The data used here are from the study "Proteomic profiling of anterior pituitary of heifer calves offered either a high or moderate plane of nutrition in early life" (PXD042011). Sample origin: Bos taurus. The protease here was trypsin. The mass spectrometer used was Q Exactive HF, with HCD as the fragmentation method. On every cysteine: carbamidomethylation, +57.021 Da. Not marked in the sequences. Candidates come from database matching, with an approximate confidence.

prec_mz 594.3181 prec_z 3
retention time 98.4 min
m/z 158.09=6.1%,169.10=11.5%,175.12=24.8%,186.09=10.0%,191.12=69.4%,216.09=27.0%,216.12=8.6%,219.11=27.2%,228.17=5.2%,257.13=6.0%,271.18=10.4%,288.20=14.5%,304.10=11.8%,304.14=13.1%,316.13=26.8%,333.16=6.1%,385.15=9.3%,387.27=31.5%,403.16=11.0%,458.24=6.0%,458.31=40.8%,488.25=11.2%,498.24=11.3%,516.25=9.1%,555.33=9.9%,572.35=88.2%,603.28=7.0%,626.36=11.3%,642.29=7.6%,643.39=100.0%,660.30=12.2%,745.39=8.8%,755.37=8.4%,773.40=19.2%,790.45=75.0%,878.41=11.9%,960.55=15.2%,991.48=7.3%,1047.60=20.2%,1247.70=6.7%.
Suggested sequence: AFPAM(ox)SLSGLFANAVLR [99%]
Modifications: oxidation on M5
Calculated monoisotopic mass: 1779.9342 Da
Mass error: -1.0 ppm
Share of listed intensity explained: 83%
Precursor neutral mass: 1779.932 Da
Explained peaks:
* 158.09 = y1-NH3+
* 169.10 = PA internal
* 175.12 = y1+
* 186.09 = AN internal
* 191.12 = a2+
* 219.11 = b2+
* 257.13 = ANA internal
* 271.18 = y2-NH3+
* 288.20 = y2+
* 316.13 = PAM(ox) internal
* 333.16 = FAN internal
* 387.27 = y3+
* 403.16 = PAM(ox)S internal
* 458.31 = y4+
* 516.25 = PAM(ox)SL internal
* 555.33 = y5-NH3+
* 572.35 = y5+
* 603.28 = PAM(ox)SLS internal
* 626.36 = y6-NH3+
* 643.39 = y6+
* 773.40 = y15-NH3++
* 790.45 = y7+
* 878.41 = b9+
* 960.55 = y9+
* 991.48 = b10+
* 1047.60 = y10+
* 1247.70 = y12+